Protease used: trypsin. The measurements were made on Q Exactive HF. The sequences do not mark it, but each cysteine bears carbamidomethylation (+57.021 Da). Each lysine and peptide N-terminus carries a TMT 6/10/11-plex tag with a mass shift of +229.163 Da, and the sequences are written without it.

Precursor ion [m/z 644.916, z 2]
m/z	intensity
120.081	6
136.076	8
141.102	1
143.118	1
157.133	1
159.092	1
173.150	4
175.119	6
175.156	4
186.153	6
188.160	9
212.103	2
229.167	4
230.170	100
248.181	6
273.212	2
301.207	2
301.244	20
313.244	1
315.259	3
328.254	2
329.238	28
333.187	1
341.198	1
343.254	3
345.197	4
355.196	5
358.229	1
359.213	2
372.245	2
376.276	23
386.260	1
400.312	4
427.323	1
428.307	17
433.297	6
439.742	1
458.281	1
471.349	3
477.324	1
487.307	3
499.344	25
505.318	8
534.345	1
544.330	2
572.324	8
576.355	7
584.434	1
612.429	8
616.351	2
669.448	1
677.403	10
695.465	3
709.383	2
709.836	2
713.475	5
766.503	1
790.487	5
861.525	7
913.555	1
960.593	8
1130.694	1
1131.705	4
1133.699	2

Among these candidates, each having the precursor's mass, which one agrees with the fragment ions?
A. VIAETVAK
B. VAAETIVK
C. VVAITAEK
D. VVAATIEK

C, namely VVAITAEK. The b and y ions that match come to 4 for A, 4 for B, 13 for C and 9 for D.

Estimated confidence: high, 99%
Assignments: 230.17 [whole tag], 301.24 [a1], 329.24 [b1], 376.28 [y1], 400.31 [a2], 428.31 [b2], 471.35 [a3], 487.31 [y2-H2O], 499.34 [b3], 505.32 [y2], 576.36 [y3], 584.43 [a4], 612.43 [b4], 677.40 [y4], 695.47 [b5-H2O], 713.48 [b5], 766.50 [b6-H2O], 790.49 [y5], 861.53 [y6], 913.56 [b7], 960.59 [y7]